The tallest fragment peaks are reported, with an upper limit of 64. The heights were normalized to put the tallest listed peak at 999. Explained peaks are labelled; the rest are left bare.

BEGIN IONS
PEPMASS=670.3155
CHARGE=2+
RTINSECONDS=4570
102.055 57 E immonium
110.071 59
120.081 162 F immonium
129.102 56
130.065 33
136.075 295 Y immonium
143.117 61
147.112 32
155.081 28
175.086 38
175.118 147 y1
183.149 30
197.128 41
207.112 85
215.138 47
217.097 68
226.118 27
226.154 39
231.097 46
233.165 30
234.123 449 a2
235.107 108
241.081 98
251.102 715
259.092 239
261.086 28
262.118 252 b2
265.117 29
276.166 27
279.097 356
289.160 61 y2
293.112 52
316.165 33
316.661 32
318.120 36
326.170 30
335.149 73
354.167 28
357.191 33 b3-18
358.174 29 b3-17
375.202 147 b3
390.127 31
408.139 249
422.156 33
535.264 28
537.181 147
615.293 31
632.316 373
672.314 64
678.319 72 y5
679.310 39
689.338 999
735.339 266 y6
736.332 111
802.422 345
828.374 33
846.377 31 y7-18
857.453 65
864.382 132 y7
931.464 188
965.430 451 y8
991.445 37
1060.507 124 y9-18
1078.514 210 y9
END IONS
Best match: NFITQ[+0.9840]GPYENR - 99%
Modified residues: deamidation on Q5; Chemical formula: C59H86N16O20; Precursor error: -3.0 ppm; Backbone bonds with an ion: 7 of 10; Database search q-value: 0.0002; Measured neutral mass: 1338.616 Da; Residues the ladder does not order: N1-F2, P7-E9

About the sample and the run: The sample material stems from Mus musculus. Experimental condition: genotype: wild type. Proteolysis was carried out with trypsin. Fragmentation was carried out by HCD, with Q Exactive Plus as the instrument.